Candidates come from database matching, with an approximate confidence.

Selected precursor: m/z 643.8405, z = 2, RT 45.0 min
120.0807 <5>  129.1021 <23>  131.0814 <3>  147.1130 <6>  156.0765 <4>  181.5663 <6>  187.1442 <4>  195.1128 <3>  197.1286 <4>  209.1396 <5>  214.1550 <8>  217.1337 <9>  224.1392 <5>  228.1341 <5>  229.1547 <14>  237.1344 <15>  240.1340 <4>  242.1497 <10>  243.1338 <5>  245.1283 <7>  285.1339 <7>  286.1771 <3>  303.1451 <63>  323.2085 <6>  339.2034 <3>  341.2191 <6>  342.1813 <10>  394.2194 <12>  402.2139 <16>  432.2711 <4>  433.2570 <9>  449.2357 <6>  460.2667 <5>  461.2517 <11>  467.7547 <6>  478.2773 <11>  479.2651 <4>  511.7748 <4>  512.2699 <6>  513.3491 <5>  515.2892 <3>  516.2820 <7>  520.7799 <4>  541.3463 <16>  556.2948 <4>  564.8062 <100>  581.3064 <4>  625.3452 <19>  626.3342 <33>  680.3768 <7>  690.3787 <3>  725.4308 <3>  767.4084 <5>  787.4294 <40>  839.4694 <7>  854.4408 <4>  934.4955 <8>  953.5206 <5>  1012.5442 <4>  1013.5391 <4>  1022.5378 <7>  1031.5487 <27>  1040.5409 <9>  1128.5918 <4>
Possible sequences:
1. SAPPFPAAVSSQK (0.99)
Mods: none
Elemental formula: C58H91N15O18
Monoisotopic mass: 1285.6667 Da
Share of listed intensity explained: 44%
Cleavages seen: 7 of 12
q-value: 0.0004
Protein match: PH and SEC7 domain-containing protein 1 (PSD, A5PKW4)
Protein positions: 872-884
Species: Homo sapiens
Measured neutral mass: 1285.666 Da
Termini: one end was not made by the enzyme
Order not shown by the fragments: S1-A2, A7-V9, S10-Q12
Labelled peaks:
147.1130 y1
449.2357 y4
690.3787 y7
787.4294 y8
394.2194 y8(2+)
934.4955 y9
467.7547 y9(2+)
1031.5487 y10
516.2820 y10(2+)
1128.5918 y11
564.8062 y11(2+)
129.1021 y1-18
1013.5391 y10-18
556.2948 y11-17(2+)
131.0814 a2
228.1341 a3
240.1340 int(PAA)
242.1497 int(AAV)
339.2034 int(PAAV)
342.1813 int(PPF)
581.3064 int(PPFPAA)
120.0807 imm(F)

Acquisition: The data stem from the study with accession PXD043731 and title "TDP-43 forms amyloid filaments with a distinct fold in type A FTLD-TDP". Source species: Homo sapiens. Sarkosyl-insoluble, pronase-treated TDP-43 filaments dissolved in HFIP, reduced, alkylated, chymotrypsin-digested, STAGE-tip fractionated; nanoLC C18 (HSS T3) on Orbitrap Eclipse, DDA HCD MS2. Protease for the digest: chymotrypsin. Peptides were fragmented with HCD and the spectra were recorded on Orbitrap Eclipse.